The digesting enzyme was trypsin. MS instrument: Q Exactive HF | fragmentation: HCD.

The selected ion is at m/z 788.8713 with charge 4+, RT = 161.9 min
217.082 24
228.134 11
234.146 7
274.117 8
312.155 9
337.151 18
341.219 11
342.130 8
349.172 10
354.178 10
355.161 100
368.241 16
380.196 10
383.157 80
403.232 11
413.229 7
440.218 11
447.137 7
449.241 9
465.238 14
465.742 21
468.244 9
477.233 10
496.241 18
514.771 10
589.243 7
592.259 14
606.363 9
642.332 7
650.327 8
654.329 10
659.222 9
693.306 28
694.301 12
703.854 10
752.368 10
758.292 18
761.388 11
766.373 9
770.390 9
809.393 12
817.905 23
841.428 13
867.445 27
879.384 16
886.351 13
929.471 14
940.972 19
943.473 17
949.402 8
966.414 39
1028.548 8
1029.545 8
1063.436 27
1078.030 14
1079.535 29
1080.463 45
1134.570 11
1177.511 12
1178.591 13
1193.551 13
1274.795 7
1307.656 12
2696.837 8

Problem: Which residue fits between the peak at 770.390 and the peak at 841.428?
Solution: The match is alanine (A): gap 71.038, residue mass 71.037.

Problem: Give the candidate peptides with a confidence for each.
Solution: SEDDPDVQISWFVNNVEVHTAQTQTHR (high, 99%)

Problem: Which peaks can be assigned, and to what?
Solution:
b2	217.082
internal PDV	312.155
internal VQI	341.219
y3	413.229
internal PDVQ	440.218
b4	447.137
y5	642.332
y11²⁺	654.329
b6	659.222
y12²⁺	703.854
y6-H2O	752.368
b7	758.292
y6	770.390
y14-NH3²⁺	809.393
y14²⁺	817.905
y7	841.428
y15²⁺	867.445
b8	886.351
y16²⁺	940.972
y9	1079.535
y10	1178.591
y11	1307.656

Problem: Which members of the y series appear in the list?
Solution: y3, y5, y6, y7, y9, y10, y11, y12, y14, y15 and y16.

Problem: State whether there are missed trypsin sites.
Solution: The peptide contains none.

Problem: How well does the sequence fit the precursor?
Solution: Expected m/z 788.8722; deviation -1.1 ppm.

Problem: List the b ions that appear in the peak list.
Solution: b2, b4, b6, b7 and b8.